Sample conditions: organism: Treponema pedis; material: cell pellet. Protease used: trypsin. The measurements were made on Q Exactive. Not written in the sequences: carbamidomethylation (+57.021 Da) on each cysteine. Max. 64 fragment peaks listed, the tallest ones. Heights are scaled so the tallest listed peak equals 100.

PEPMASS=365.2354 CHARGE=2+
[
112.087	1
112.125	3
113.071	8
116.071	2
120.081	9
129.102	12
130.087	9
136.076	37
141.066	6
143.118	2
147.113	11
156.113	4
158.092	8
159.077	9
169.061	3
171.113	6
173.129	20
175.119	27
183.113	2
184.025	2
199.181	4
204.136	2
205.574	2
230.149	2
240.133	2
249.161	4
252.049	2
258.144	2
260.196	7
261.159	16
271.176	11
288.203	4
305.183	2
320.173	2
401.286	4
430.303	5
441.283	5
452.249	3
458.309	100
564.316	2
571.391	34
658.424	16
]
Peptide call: ASIGLLR
Chance of being right: 0.50
Runners-up: ASLGILR, 0.50
Fragment ions, assuming the first: 175.119 = y1, 288.203 = y2, 401.286 = y3, 458.309 = y4, 571.391 = y5, 658.424 = y6, 159.077 = b2, 158.092 = y1-NH3, 271.176 = y2-NH3, 441.283 = y4-NH3, 141.066 = b2-H2O, 143.118 = internal IG-CO, 171.113 = internal IG, 240.133 = internal SIG-H2O, 258.144 = internal SIG, 112.087 = immonium R-NH3